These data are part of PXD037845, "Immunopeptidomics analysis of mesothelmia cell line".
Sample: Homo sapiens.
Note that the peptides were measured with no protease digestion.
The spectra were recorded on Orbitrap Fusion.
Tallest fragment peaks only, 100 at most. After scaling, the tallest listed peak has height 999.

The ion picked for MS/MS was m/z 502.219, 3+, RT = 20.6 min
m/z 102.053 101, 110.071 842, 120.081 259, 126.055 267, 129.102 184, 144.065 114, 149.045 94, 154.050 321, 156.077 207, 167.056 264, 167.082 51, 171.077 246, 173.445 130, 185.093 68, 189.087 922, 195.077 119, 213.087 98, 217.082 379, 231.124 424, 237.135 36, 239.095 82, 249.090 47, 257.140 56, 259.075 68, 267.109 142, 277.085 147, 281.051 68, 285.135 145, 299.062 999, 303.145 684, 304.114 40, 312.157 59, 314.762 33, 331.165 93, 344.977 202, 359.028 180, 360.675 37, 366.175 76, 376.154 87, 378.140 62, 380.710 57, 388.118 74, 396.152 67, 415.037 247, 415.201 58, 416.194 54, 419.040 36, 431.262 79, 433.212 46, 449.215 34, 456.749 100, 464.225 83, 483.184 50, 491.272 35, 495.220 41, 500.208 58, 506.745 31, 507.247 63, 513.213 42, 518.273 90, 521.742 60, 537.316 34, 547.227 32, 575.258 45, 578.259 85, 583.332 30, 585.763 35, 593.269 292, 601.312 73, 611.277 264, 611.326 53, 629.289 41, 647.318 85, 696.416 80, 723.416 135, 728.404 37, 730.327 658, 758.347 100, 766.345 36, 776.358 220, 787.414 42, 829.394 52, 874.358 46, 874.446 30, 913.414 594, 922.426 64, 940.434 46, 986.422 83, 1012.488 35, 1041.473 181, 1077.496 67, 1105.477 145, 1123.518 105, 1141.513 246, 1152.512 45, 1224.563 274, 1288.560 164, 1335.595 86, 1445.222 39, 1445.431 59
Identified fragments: imm H (110.071), imm F (120.081), a2+ (189.087), b2+ (217.082), y2-H2O+ (285.135), y2+ (303.145), int(EVH) (366.175), int(M(ox)EV) (376.154), int(HEE-H2O) (378.140), int(HEE) (396.152), int(HEES) (483.184), int(EVHE) (495.220), y8++ (506.745), int(M(ox)EVH) (513.213), y4+ (518.273), y5+ (647.318), y6-H2O+ (758.347), y6+ (776.358), y7+ (913.414), y8+ (1012.488), y9-H2O+ (1123.518), y9+ (1141.513), y10-CH4SO+ (1224.563), y10+ (1288.560)
Proposed peptide: SEM(ox)EVHEESKHF
Estimated confidence: 0.99
Other candidates: none
Modified residues: oxidation on M3
Cleavages seen: 8 of 11
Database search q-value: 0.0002
Neutral mass: 1503.635 Da
Order not shown by the fragments: S1-E2, S9-K10, H11-F12